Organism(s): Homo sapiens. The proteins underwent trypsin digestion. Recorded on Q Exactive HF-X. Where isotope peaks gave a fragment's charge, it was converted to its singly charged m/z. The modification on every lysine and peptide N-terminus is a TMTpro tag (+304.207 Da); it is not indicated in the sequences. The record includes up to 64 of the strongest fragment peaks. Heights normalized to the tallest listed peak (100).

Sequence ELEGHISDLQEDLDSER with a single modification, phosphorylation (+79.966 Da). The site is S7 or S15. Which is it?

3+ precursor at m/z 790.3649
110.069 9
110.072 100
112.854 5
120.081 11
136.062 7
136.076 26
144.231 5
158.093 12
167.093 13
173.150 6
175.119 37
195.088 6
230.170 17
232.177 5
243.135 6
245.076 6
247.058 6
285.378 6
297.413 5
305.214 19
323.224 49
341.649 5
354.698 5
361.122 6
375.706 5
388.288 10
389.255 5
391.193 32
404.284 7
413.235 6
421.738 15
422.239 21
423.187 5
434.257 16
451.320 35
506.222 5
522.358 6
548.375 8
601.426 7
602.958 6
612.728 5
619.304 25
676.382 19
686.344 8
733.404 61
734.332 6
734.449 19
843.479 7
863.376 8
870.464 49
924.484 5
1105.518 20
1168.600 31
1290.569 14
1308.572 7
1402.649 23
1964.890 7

For y3 at 391.193, y5 at 619.304 and y7 at 863.376, S7 gives a match and placement on S15 gives none. The modification resides on S7; written in full, ELEGHIS(ph)DLQEDLDSER.

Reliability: firm, 99%
What each peak is:
- immonium H, 110.07
- b4, 733.40
- b5, 870.46
- y1, 175.12
- y3, 391.19
- y5, 619.30
- b3, 676.38
- cleaved tag, 305.21
- b1, 434.26
- internal-GH-CO, 167.09
- y1-NH3, 158.09
- y7, 863.38
- internal-ED, 245.08
- y6, 734.33
- internal-GH, 195.09
- internal-LE, 243.14
- y7-H2O++, 423.19
- y4, 506.22